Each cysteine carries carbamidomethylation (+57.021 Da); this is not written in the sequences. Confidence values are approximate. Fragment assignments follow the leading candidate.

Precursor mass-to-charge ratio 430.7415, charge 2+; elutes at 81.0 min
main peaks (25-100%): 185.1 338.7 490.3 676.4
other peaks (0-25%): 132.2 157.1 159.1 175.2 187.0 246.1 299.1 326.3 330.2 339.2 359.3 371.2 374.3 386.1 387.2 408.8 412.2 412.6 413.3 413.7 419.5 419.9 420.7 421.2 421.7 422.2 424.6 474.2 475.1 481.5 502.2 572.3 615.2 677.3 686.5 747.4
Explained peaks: {"a2 or y1-H2O": 157.1, "Imm-W": 159.1, "y1": 175.2, "b2": 185.1, "y2": 246.1, "y5++": 338.7, "y3": 359.3, "b3": 371.2, "y6++": 374.3, "prec-H2O++": 421.7, "a4": 474.2, "y4": 490.3, "b4": 502.2, "b5": 615.2, "y5": 676.4, "y5 13C": 677.3, "b6": 686.5, "y6": 747.4}
Best candidate: LAWMIAR
Confidence in the match: 0.99
Mods: none
Elemental formula: C40H65N11O8S
Calculated mass: 859.4738 Da
Explained intensity: 84%
Cleavages seen: 6 of 6
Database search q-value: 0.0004
Organism: Prymnesium parvum

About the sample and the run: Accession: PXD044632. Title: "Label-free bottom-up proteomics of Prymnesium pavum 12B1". The sample derives from Prymnesium parvum. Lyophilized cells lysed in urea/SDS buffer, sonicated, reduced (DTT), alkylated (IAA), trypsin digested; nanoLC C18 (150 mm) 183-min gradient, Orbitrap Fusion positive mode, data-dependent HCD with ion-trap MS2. Recorded for this sample: strain: 12B1; material: lyophilized cell pellet; extract: tryptic peptides (urea/SDS lysate). The protease used was trypsin. Spectra were recorded on Orbitrap Fusion using CID fragmentation. MS2 resolution: low (0.5 m/z tolerance).